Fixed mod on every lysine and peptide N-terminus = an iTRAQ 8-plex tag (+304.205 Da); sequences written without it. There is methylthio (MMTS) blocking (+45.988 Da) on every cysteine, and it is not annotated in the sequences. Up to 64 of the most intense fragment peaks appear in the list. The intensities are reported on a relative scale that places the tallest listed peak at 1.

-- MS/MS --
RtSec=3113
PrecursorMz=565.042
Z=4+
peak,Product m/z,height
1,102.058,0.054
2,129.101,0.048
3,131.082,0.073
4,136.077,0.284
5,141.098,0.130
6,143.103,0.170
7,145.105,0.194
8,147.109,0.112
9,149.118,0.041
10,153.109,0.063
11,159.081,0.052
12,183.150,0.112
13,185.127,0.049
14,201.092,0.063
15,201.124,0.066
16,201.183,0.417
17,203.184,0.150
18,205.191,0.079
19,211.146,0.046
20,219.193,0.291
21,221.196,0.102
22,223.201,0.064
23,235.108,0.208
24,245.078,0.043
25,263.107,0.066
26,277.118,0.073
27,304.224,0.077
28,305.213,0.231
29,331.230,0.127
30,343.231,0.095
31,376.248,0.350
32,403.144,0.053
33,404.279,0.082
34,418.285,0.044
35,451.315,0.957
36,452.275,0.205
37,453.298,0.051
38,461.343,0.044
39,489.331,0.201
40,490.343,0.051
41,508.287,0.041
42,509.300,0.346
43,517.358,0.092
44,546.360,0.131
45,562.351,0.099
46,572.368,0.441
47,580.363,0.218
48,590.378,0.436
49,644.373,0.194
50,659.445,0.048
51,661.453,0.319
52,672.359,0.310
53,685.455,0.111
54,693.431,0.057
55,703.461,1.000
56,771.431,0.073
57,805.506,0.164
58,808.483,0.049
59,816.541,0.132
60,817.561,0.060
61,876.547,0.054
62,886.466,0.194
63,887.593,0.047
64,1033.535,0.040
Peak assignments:
* 136.08 = immonium Y
* 305.21 = tag ion
* 403.14 = internal SAED
* 451.32 = y1
* 452.28 = b1
* 509.30 = b2
* 562.35 = y2-H2O
* 580.36 = y2
* 644.37 = a3
* 672.36 = b3
* 771.43 = b4
* 808.48 = y4
* 886.47 = b5
* 1033.54 = b6
Top candidate: FGYVDFESAEDLEK (confidence 0.99)
PTMs: only the fixed ones | Chemical formula: C89[13C]14H153N21[15N]2O33 | Monoisotopic mass: 2256.1412 Da | Explained intensity: 32% | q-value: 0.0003 | Protein: Nucleolin (NCL, P19338) | Precursor neutral mass: 2256.139 Da | Order taken from the database: E7-E10, D11-L12

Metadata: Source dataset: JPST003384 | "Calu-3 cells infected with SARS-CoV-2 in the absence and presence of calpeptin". Species of origin: Homo sapiens. Digest: trypsin. MS instrument: TripleTOF 5600.